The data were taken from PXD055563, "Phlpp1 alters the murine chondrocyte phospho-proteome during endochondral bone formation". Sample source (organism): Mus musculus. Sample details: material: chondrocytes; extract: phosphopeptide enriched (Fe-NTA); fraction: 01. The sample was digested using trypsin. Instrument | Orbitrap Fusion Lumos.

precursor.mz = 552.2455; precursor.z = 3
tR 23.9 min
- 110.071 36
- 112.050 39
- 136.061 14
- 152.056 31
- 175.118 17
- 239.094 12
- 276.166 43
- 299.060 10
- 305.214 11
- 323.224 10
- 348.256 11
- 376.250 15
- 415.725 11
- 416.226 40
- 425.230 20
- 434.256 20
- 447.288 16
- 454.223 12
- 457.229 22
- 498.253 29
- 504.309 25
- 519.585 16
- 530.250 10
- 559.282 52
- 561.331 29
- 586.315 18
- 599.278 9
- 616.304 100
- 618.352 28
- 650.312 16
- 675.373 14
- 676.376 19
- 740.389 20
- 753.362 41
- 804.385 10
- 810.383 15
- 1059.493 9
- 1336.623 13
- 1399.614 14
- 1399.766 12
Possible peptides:
1. [+304.2071]-EM[+15.9949]S[+79.9663]PGHGPGETR: high, 99%
PTMs: a TMTpro tag on the N-terminus, oxidation on M2 and phosphorylation on S3; Theoretical neutral mass: 1653.7143 Da; Explained intensity: 45%; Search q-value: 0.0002; Organism: Mus musculus; Order taken from the database: M2-S3, P8-E10
Ion assignments: imm. H 110.071, y1 175.118, y2 276.166, cleaved tag 305.214, b1 434.256, y9++ 454.223, precursor-H3PO4+++ 519.585, y5 559.282, y6-NH3 599.278, y6 616.304, b3-H3PO4 650.312, y7 753.362, b5-H3PO4 804.385, y8 810.383